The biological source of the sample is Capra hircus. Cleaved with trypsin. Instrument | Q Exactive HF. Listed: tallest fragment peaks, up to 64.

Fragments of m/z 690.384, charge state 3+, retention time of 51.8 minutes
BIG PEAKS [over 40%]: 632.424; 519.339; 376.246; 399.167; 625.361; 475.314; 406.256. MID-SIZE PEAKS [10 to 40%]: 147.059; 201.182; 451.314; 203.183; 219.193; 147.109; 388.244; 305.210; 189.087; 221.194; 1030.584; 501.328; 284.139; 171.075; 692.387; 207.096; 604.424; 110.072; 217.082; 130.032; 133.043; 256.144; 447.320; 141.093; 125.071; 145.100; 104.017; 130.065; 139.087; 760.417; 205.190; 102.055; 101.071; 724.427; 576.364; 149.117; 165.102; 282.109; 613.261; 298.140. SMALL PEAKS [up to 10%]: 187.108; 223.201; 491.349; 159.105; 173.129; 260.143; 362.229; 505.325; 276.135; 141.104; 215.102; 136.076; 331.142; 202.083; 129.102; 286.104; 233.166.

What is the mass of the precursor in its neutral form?
(m/z − 1.00728) × 3 = 2068.130 Da.

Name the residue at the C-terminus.
Lysine, written K.

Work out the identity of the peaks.
cleaved tag	305.210
b1	406.256
y1	451.314
a2	491.349
b2-H2O	501.328
b2	519.339
a3	604.424
internal-PWDVD	613.261
y2	625.361
b3	632.424
y3	724.427
b6	1030.584

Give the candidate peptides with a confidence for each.
* [iTRAQ8plex]-TILPWDVDTVC[Propionamide]K[iTRAQ8plex], 0.90

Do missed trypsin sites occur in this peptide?
No, none.

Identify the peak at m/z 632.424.
m/z 632.424 is b3: the first 3 residues (TIL), charge 1+.